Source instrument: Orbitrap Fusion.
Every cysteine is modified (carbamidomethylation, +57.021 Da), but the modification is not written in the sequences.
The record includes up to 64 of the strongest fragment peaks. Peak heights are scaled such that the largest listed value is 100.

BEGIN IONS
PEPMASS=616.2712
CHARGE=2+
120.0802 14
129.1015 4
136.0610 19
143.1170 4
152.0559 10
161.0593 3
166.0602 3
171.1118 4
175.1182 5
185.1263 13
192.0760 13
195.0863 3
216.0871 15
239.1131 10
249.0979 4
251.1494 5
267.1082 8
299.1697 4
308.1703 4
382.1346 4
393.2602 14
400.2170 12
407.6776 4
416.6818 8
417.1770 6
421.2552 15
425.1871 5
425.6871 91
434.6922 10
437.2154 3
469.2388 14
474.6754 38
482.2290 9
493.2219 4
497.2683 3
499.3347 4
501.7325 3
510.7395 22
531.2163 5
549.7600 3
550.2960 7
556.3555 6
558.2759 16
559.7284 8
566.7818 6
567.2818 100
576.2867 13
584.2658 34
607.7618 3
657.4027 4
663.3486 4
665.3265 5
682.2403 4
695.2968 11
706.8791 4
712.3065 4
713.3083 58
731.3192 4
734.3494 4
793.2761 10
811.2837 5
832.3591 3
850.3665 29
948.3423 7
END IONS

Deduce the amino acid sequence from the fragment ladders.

From precursor m/z 616.2712 and charge 2+, the neutral mass comes to 1230.528 Da.

y series from the C-terminal end, starting value H2O + H+ (19.018):
y1 185.1263: +166.1085 = R(+10.01)
y2 299.1697: +114.0434 = N
y3 400.2170: +101.0473 = T
y ion 682.2403: +282.0233 = a stretch that the mass alone does not identify
y ion 811.2837: +129.0434 = E
y ion 948.3423: +137.0586 = H
Step from the last y ion to MH+: 283.19 = a stretch that the mass alone does not identify

b series, read from the N-terminus, starting from a proton (1.007):
b2 171.1118: +170.1045 = possibly A + V, or G + L/I
b4 421.2552: +250.1434 = possibly H + L/I
b5 550.2960: +129.0408 = E
b6 665.3265: +115.0305 = D

From b 171.1118, y 948.3423 and the neutral mass: 113.09 = L/I
From b 665.3265, y 400.2170 and the neutral mass: 167.00 = S(+79.97)

Sequence with mass gaps: [gap 170.1045]LHEDS[Phospho]TNR[Label:13C(6)15N(4)]. Mass does not tell L from I, so L stands for either.

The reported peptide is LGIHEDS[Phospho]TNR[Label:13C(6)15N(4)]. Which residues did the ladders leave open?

170.1045 Da is LG, whose residues add up to 170.106.
Calculated mass 1230.527 Da; observed 1230.528 Da.

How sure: firm
Annotated peaks: a2 at 143.1170; b2 at 171.1118; y1 at 185.1263; internal-HE-CO at 239.1131; internal-HE-H2O at 249.0979; internal-IH at 251.1494; internal-HE at 267.1082; y2 at 299.1697; internal-GIH at 308.1703; internal-HED at 382.1346; a4 at 393.2602; y3 at 400.2170; b4 at 421.2552; y7-H3PO4++ at 425.6871; internal-GIHE at 437.2154; y4-H3PO4 at 469.2388; y7++ at 474.6754; y8-H3PO4++ at 482.2290; y9-H3PO4++ at 510.7395; y8++ at 531.2163; b5 at 550.2960; y9++ at 559.7284; precursor-H3PO4++ at 567.2818; y5-H3PO4 at 584.2658; precursor-NH3++ at 607.7618; b6 at 665.3265; y5 at 682.2403; y6-H3PO4 at 713.3083; b7-H3PO4 at 734.3494; y6-H2O at 793.2761; y6 at 811.2837; y7-H3PO4 at 850.3665; y7 at 948.3423